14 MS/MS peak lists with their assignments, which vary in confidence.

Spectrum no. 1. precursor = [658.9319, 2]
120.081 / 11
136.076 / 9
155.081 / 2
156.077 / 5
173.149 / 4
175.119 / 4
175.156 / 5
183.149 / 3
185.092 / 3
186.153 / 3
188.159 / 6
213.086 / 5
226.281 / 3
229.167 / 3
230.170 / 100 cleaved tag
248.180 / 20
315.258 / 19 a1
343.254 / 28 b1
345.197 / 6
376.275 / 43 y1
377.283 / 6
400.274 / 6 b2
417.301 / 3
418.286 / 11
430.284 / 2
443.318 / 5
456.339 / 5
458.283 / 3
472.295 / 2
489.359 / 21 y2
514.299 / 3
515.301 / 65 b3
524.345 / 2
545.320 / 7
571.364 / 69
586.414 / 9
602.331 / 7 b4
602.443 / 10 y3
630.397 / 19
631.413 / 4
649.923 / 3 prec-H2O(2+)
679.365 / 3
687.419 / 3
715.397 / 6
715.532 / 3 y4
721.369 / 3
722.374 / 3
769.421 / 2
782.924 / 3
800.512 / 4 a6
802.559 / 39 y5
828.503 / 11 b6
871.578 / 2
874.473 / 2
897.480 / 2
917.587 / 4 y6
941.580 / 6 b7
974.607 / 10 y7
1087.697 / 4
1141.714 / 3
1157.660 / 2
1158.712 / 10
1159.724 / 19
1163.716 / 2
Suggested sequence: (tmt)-LGN(deam)SLLLK(tmt)
Certainty: secure
Matched intensity: 55%
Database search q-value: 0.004
Species: Homo sapiens
Stretches of unproven order: none

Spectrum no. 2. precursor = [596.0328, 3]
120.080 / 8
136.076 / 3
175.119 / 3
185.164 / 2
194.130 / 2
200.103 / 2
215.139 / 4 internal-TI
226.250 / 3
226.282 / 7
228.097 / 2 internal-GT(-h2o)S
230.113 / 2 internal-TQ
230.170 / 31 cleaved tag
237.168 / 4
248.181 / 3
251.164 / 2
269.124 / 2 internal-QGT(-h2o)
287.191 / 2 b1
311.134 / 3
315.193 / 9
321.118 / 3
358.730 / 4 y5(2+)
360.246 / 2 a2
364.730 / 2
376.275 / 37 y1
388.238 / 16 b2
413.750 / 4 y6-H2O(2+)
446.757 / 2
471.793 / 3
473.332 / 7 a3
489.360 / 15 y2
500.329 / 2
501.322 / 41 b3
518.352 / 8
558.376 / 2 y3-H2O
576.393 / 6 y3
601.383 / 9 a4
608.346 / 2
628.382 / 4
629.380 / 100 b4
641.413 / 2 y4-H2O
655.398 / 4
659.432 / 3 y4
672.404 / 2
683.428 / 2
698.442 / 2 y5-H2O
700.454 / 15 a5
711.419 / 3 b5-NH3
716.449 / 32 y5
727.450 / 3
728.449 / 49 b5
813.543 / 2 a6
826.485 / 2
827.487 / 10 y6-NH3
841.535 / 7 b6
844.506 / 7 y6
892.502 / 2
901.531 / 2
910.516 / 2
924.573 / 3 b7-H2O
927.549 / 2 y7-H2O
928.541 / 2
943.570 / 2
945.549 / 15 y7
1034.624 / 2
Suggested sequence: (tmt)-GTIQVITQGT(-h2o)SLK(tmt)
Certainty: probable
Matched intensity: 81%
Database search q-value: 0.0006
Species: Homo sapiens
Stretches of unproven order: none

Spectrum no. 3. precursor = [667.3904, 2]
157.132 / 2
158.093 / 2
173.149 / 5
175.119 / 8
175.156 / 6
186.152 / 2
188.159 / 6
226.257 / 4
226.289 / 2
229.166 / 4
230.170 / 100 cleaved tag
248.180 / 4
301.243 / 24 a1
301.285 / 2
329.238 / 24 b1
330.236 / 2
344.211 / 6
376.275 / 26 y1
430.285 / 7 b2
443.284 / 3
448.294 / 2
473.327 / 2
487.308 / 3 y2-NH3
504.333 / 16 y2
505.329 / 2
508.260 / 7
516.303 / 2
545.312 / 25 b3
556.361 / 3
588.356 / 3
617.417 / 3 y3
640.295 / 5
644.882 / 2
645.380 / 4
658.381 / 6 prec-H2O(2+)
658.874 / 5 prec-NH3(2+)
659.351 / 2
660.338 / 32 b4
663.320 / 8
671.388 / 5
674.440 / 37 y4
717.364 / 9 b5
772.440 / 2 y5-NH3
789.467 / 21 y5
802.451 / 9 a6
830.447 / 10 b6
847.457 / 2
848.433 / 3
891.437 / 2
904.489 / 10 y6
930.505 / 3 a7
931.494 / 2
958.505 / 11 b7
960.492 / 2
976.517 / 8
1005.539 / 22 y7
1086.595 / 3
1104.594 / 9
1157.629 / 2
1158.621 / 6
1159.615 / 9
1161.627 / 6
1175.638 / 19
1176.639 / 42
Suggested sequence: (tmt)-VTDN(deam)GLQK(tmt)
Certainty: secure
Matched intensity: 65%
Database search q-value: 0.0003
Species: Homo sapiens
Stretches of unproven order: none

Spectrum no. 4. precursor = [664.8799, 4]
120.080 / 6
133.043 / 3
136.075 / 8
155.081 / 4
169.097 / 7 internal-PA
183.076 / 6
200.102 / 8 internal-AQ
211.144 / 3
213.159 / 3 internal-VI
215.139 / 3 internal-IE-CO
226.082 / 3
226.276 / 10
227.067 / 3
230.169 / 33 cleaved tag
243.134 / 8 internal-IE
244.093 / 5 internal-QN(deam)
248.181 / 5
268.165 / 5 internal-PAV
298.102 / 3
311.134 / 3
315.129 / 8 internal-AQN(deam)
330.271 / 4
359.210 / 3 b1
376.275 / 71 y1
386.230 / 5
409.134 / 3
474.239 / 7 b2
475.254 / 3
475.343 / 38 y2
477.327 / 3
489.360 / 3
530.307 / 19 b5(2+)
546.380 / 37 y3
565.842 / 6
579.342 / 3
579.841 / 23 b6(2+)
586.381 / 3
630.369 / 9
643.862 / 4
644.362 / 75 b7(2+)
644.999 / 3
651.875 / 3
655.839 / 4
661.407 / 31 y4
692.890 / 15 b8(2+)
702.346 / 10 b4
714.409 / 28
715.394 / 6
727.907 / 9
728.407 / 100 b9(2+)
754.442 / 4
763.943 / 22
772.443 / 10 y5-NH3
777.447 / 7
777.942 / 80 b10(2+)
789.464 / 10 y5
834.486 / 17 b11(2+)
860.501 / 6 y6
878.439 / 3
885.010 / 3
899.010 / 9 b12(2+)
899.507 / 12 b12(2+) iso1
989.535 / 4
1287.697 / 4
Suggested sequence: (tmt)-EDLDK(tmt)VEPAVIEAQN(deam)AVK(tmt)
Certainty: secure
Matched intensity: 76%
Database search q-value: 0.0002
Species: Homo sapiens
Stretches of unproven order: L3-D4

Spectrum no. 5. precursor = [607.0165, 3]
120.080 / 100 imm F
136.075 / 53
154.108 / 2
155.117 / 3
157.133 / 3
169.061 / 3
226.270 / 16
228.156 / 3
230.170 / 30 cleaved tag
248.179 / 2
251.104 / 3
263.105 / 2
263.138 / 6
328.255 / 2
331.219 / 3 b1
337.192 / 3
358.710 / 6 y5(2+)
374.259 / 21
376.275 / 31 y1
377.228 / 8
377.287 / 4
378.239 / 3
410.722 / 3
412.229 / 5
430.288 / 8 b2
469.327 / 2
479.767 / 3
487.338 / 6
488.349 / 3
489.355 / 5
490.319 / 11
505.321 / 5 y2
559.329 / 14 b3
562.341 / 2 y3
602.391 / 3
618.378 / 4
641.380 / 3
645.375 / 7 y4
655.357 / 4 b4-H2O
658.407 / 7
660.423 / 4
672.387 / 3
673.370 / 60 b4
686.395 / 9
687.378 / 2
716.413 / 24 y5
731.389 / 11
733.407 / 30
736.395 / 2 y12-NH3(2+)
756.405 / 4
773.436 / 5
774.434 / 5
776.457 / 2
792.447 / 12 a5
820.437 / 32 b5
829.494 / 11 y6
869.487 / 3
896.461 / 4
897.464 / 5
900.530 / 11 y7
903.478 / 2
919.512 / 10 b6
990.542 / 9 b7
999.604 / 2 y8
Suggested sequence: (tmt)-TVENFVALAT(-h2o)GEK(tmt)
Certainty: probable
Matched intensity: 57%
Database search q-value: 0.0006
Species: Homo sapiens
Stretches of unproven order: none

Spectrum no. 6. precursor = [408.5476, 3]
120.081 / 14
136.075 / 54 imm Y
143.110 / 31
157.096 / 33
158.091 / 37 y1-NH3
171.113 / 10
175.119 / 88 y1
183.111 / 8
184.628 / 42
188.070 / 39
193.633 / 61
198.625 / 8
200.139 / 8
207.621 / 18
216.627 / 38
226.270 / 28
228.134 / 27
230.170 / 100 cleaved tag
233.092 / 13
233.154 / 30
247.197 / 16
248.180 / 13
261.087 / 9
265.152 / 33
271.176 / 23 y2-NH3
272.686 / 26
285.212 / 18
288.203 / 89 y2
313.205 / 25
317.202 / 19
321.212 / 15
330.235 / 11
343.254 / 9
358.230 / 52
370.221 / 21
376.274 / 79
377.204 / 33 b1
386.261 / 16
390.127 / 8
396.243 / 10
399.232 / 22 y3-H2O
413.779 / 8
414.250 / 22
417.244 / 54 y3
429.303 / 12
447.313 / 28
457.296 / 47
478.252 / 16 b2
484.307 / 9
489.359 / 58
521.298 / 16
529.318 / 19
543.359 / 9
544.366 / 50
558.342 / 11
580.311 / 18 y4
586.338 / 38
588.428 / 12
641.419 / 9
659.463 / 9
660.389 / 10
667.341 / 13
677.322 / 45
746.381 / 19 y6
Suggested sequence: (tmt)-M(ox)TPS(-h2o)YEIR
Certainty: uncertain
Runners-up: (tmt)-M(ox)T(-h2o)PSYEIR (outside chance)
The peaks do not settle the modification site.

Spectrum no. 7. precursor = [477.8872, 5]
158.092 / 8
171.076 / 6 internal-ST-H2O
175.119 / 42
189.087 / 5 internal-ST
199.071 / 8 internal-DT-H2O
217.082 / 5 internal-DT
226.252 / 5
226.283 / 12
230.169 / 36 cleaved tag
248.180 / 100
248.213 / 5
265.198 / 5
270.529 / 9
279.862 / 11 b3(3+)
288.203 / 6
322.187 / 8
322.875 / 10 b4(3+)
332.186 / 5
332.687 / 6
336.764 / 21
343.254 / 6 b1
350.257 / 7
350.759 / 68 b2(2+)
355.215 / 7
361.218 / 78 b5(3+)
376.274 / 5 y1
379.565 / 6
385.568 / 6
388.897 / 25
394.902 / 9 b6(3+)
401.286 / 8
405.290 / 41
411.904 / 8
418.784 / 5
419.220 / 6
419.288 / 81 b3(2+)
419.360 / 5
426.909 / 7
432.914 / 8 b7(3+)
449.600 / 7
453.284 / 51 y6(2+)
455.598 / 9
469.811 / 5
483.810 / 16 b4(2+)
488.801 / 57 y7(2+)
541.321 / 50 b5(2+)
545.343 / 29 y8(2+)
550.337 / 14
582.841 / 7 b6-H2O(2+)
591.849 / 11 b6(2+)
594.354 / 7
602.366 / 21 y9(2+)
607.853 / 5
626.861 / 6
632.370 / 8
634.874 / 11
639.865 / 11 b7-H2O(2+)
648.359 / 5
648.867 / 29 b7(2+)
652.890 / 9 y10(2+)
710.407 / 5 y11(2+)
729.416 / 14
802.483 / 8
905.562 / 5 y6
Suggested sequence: (tmt)-IK(tmt)HEDTNLAS(fo)STIIK(tmt)
Certainty: uncertain
Runners-up: (tmt)-IK(tmt)HEDTNLASS(fo)TIIK(tmt) (uncertain); (tmt)-IK(tmt)HEDTNLASST(fo)IIK(tmt) (outside chance)
The peaks do not settle the modification site.
Species: Homo sapiens

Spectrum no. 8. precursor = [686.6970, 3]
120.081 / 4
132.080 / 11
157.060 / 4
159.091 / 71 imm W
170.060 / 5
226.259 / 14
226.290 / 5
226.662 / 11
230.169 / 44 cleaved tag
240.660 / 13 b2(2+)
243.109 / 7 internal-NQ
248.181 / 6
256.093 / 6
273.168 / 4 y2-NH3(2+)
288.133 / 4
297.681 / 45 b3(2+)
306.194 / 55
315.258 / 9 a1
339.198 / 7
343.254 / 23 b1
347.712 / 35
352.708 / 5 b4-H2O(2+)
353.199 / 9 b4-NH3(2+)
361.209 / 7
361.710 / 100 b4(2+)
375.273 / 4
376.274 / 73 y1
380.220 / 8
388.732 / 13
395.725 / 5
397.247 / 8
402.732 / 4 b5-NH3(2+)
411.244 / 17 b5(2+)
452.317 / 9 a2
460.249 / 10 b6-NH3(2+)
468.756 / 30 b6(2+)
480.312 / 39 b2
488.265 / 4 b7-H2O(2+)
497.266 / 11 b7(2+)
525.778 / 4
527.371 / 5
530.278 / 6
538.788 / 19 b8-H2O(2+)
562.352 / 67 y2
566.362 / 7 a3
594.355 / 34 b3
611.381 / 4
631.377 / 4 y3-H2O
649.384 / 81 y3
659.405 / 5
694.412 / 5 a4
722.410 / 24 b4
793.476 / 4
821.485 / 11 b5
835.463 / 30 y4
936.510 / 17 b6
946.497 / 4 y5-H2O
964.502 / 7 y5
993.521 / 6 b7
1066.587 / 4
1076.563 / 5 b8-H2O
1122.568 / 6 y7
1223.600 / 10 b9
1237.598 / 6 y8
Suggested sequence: (tmt)-LHNQVN(deam)GTEWSWK(tmt)
Certainty: secure
Matched intensity: 78%
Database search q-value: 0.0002
Species: Homo sapiens
Stretches of unproven order: none

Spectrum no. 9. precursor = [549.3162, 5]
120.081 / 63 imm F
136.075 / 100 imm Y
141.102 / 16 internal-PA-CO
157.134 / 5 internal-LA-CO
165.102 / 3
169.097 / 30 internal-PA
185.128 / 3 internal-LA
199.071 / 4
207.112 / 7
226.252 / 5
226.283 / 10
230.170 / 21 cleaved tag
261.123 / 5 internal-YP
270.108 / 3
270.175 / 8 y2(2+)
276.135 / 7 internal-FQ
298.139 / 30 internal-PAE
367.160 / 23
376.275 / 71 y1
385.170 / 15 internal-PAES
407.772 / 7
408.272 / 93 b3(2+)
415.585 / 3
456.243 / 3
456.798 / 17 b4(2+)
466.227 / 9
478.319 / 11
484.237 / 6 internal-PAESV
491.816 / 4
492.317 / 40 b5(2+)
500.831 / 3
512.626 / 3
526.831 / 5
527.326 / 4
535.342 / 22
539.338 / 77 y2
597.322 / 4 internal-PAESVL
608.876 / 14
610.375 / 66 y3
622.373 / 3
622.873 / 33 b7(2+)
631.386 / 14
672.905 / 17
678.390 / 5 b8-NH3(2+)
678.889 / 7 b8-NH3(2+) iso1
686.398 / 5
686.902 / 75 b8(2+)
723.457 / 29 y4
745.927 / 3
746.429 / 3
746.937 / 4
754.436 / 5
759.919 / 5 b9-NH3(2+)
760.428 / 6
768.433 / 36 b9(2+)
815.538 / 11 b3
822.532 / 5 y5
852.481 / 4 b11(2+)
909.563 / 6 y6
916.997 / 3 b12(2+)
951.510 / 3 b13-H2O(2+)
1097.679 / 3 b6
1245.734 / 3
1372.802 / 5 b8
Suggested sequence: (tmt)-LK(tmt)DPANFQYPAESVLAYK(tmt) as its M+1 isotope
Certainty: secure
Matched intensity: 82%
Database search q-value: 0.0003
Species: Homo sapiens
Stretches of unproven order: L1-D3, P10-A11

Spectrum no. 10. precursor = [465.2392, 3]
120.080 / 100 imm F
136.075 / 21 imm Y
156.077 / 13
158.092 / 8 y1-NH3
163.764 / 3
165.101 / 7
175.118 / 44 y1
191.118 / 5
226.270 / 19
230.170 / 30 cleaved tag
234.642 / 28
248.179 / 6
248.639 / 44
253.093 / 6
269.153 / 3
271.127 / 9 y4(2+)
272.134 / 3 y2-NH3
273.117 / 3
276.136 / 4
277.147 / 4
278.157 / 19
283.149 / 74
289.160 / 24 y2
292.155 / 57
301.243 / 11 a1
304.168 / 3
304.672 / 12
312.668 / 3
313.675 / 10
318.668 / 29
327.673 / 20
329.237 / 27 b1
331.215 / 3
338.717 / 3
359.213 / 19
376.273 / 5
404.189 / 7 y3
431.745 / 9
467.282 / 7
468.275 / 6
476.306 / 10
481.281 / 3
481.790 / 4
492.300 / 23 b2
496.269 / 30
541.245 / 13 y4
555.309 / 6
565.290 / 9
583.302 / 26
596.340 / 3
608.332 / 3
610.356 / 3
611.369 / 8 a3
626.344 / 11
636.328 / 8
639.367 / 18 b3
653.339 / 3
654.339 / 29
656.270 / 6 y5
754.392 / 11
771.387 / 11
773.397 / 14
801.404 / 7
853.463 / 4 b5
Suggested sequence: (tmt)-VYFVDHN(deam)NR
Certainty: favoured
Runners-up: (tmt)-VYFVDHNN(deam)R (outside chance)
The peaks do not settle the modification site.
Species: Homo sapiens

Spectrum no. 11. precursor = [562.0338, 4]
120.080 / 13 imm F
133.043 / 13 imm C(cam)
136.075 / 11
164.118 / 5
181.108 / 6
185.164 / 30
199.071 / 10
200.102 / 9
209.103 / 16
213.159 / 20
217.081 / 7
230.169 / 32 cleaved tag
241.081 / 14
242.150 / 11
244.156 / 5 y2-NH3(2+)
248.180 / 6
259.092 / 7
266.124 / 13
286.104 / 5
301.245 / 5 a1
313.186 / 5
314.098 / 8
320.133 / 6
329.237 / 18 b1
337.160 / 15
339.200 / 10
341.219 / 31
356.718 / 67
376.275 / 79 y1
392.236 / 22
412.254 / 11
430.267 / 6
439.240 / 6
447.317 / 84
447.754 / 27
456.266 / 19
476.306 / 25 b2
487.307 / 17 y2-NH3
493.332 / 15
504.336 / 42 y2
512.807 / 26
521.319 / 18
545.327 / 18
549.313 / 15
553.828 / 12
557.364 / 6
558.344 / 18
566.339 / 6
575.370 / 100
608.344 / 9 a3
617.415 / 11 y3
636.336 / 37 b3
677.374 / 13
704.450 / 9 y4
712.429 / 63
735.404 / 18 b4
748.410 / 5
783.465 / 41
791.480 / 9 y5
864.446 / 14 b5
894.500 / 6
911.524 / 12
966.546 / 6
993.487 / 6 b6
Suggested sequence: (tmt)-VFC(cam)VEEEDSESSLQK(tmt) as its M+1 isotope
Certainty: secure
Matched intensity: 29%
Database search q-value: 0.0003
Species: Homo sapiens
Stretches of unproven order: E7-E10

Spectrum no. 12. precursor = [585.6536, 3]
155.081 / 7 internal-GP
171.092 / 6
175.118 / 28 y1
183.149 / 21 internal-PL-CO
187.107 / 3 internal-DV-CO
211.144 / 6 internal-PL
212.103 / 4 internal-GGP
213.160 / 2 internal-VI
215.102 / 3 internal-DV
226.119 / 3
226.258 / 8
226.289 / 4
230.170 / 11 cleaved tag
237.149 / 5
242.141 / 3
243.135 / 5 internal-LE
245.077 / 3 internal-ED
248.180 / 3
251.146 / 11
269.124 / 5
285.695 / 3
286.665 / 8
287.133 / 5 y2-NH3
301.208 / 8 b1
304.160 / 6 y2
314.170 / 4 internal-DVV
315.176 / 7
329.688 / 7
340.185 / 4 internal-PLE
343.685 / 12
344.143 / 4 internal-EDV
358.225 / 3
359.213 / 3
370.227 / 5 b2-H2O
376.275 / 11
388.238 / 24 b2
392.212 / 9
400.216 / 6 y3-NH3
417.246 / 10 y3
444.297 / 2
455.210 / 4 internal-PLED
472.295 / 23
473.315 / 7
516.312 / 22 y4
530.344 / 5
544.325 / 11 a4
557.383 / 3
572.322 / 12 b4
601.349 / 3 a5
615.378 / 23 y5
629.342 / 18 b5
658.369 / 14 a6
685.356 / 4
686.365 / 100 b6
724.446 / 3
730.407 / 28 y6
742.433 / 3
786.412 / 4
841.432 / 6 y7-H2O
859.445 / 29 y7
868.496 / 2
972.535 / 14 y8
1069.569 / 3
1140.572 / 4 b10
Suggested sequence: (tmt)-ASP(ox)AGGPLEDVVIER
Certainty: favoured

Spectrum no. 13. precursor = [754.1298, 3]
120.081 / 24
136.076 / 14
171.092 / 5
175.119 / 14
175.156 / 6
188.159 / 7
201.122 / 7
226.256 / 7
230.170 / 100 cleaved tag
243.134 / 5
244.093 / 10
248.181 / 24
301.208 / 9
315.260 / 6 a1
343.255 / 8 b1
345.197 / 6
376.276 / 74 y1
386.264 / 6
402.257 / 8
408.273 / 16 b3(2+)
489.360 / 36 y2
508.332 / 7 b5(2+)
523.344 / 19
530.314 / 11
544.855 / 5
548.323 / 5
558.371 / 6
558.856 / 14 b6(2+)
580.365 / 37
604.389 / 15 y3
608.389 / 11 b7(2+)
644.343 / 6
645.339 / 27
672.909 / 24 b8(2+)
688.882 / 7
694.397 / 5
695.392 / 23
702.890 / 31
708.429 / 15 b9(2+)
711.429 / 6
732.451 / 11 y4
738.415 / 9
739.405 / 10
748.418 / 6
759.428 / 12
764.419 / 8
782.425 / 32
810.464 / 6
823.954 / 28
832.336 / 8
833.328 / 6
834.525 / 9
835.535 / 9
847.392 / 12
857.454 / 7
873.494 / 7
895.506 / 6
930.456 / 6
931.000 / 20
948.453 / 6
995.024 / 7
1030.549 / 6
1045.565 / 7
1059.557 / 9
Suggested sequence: (tmt)-IK(tmt)DLSTVEALQN(deam)LK(tmt)
Certainty: secure
Matched intensity: 37%
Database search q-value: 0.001
Species: Homo sapiens
Stretches of unproven order: K2-D3, L4-S5

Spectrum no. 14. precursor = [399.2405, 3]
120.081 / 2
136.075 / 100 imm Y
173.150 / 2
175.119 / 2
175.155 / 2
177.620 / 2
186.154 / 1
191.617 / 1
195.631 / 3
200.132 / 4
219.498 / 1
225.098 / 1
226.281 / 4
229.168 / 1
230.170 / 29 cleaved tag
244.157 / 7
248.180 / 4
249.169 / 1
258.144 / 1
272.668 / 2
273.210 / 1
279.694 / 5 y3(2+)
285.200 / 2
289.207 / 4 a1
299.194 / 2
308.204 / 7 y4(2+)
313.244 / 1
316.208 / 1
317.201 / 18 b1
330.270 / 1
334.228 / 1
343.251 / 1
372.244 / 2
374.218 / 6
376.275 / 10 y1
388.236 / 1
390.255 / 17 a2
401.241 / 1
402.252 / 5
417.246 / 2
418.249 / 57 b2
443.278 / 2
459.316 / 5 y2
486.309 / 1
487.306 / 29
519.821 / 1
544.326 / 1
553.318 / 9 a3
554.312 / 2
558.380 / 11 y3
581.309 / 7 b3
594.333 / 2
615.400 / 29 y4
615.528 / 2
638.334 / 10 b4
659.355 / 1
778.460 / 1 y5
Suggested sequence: (tmt)-STYGVT(-h2o)K(tmt)
Certainty: probable
Matched intensity: 74%
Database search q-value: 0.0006
Species: Homo sapiens
Stretches of unproven order: none

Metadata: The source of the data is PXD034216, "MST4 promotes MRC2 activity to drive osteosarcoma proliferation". The sample derives from Homo sapiens. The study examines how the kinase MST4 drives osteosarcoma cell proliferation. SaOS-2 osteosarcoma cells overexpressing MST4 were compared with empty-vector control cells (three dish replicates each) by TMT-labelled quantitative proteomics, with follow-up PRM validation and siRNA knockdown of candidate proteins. Recorded for this sample: strain: SaOS-2; material: osteosarcoma cells; tmt mix: MST4 overexpression and empty vector control, three replicates each. Protease: trypsin. Note that the data were acquired on Orbitrap Fusion with HCD fragmentation.